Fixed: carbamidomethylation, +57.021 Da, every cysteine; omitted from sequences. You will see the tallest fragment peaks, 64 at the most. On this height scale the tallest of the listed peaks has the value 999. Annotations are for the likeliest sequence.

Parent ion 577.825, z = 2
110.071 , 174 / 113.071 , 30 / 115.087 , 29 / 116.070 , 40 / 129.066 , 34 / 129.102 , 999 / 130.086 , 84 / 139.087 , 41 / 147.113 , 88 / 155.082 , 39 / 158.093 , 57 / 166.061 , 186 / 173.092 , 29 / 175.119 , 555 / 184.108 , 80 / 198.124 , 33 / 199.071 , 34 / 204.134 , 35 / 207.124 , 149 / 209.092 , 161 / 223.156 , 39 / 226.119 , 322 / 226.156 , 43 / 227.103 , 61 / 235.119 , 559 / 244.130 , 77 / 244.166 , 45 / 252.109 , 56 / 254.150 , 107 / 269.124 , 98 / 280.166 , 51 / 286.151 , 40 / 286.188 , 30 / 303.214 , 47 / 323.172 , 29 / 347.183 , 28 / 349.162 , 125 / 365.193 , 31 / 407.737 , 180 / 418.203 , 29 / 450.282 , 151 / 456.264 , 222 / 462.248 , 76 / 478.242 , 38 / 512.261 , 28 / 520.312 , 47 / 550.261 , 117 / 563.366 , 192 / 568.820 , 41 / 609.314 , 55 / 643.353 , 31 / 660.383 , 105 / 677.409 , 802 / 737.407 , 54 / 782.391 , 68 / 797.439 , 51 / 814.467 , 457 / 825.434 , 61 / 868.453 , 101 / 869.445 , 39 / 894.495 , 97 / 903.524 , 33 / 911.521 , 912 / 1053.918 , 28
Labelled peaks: y1 at 175.119, y2 at 303.214, y3 at 450.282, y4 at 563.366, y5 at 677.409, y6 at 814.467, y6^2 at 407.737, y7 at 911.521, y7^2 at 456.264, y8^2 at 520.312, b2 at 244.130, b4 at 478.242, y1-NH3 at 158.093, y2-NH3 at 286.188, y5-NH3 at 660.383, y6-NH3 at 797.439, y7-NH3 at 894.495, b2-H2O at 226.119, b2-NH3 at 227.103, b3-H2O at 323.172, prec-H2O^2 at 568.820, int(PH-CO) at 207.124, int(KP) at 226.156, int(PH) at 235.119, int(HN) at 252.109, int(PHN) at 349.162, int(HNI) at 365.193, int(PHNI) at 462.248, int(HNIF) at 512.261, int(PHNIF) at 609.314, int(PHNIFK) at 737.407, imm(H) at 110.071
Best hit: DKPHNIFKR
How sure: 0.99
Not ruled out: -
Share of listed intensity explained: 67% | Backbone bonds with an ion: 8 of 8 | Taxon: Homo sapiens | Measured neutral mass: 1153.635 Da | Order not shown by the fragments: none

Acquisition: The sample was taken from Homo sapiens. Sample details: clinical group: histologically normal; time: adult; material: rectum; extract: basic reversed-phase peptide fractionation; method: basic reversed-phase fractionation, LTQ Orbitrap Elite; fraction: 07. Peptides were produced with trypsin as the protease. Fragmentation used: HCD.